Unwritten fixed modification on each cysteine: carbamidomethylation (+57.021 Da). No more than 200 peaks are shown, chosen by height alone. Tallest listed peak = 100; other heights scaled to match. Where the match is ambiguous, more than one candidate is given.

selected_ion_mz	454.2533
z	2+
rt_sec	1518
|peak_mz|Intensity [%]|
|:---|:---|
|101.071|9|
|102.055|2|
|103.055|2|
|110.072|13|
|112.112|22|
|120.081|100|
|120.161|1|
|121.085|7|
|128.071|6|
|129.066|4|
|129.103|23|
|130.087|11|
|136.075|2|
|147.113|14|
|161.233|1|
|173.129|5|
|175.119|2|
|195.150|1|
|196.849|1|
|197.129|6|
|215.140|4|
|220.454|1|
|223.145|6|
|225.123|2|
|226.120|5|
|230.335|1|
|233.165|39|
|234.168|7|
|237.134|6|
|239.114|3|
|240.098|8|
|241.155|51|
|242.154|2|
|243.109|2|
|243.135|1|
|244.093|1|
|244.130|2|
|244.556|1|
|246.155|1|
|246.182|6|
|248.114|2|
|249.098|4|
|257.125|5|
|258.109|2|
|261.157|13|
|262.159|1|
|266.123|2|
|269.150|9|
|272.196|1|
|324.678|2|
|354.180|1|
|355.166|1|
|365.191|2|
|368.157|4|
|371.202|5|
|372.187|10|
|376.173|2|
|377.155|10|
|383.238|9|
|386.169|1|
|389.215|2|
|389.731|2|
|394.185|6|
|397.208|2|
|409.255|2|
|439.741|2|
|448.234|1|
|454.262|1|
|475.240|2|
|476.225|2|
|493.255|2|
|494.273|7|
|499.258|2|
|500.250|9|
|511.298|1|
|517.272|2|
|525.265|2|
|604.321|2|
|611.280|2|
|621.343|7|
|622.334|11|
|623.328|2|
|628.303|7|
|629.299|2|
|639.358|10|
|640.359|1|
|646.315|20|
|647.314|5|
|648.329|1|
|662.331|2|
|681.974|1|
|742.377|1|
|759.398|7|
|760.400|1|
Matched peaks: immonium Q at 101.07 | immonium E at 102.06 | immonium H at 110.07 | a1 at 128.07 | y1-H2O at 129.10 | y1-NH3 at 130.09 | y1 at 147.11 | a2 at 241.16 | y2 at 246.18 | b2 at 269.15 | int. QHV at 365.19 | y3 at 383.24 | int. QQH at 394.19 | b3 at 397.21 | int. QQHV at 493.26 | y4-NH3 at 494.27 | y4 at 511.30 | b4 at 525.27 | y5-NH3 at 622.33 | y5 at 639.36 | y5 iso1 at 640.36 | b5 at 662.33
Interpretation: (+26.02)-ELQQHVK [60%]
Observed mass: 906.492 Da

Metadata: Source species: Homo sapiens. Recorded for this sample: run type: fraction series; material: kidney cortex biopsy, pooled; fraction: gel slice 12. The sample was digested using trypsin. Data acquired on Q Exactive HF.